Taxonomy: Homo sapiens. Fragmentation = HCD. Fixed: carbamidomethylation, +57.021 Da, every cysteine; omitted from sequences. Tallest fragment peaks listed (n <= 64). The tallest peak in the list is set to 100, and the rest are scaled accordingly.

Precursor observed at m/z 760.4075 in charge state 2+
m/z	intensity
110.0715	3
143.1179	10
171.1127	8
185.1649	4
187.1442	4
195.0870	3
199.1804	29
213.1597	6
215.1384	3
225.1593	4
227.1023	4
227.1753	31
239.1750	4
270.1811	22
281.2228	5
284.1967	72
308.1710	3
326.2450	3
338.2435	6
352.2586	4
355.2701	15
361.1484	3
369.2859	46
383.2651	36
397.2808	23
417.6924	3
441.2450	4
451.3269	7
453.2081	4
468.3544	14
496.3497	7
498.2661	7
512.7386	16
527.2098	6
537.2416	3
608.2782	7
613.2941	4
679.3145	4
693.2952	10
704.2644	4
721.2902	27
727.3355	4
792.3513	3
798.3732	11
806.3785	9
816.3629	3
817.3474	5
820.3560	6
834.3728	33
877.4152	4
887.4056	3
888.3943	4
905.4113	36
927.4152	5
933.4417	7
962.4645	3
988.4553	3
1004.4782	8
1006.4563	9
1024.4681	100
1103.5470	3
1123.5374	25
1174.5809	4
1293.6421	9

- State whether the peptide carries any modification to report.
  None.

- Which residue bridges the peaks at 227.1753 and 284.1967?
  The observed gap, 57.0214, agrees with the residue mass of glycine (G), 57.0215.

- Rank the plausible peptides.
  LLGIVPEANDGHLAT, 0.99

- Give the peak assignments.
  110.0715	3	immonium H
143.1179	10	LG-CO internal
171.1127	8	LG internal
185.1649	4	IV-CO internal
187.1442	4	?
195.0870	3	GH internal
199.1804	29	a2
213.1597	6	IV internal
215.1384	3	?
225.1593	4	?
227.1023	4	PE internal
227.1753	31	b2
239.1750	4	?
270.1811	22	GIV internal
281.2228	5	?
284.1967	72	b3
308.1710	3	GHL internal
326.2450	3	?
338.2435	6	?
352.2586	4	?
355.2701	15	?
361.1484	3	?
369.2859	46	a4
383.2651	36	LGIV internal
397.2808	23	b4
417.6924	3	?
441.2450	4	y4
451.3269	7	?
453.2081	4	?
468.3544	14	a5
496.3497	7	b5
498.2661	7	y5
512.7386	16	y10^2+
527.2098	6	PEAND internal
537.2416	3	?
608.2782	7	?
613.2941	4	y6
679.3145	4	?
693.2952	10	?
704.2644	4	?
721.2902	27	?
727.3355	4	y7
792.3513	3	?
798.3732	11	y8
806.3785	9	?
816.3629	3	?
817.3474	5	?
820.3560	6	?
834.3728	33	?
877.4152	4	?
887.4056	3	?
888.3943	4	?
905.4113	36	?
927.4152	5	y9
933.4417	7	?
962.4645	3	?
988.4553	3	?
1004.4782	8	?
1006.4563	9	y10-H2O
1024.4681	100	y10
1103.5470	3	?
1123.5374	25	y11
1174.5809	4	?
1293.6421	9	y13

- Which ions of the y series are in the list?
  y4, y5, y6, y7, y8, y9, y10, y11 and y13.

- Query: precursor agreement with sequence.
  Theoretical m/z = 760.4094, thus error = -2.5 ppm.

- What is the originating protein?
  Ectonucleotide pyrophosphatase/phosphodiesterase family member 7 (ENPP7, Q6UWV6), residues 394 to 408.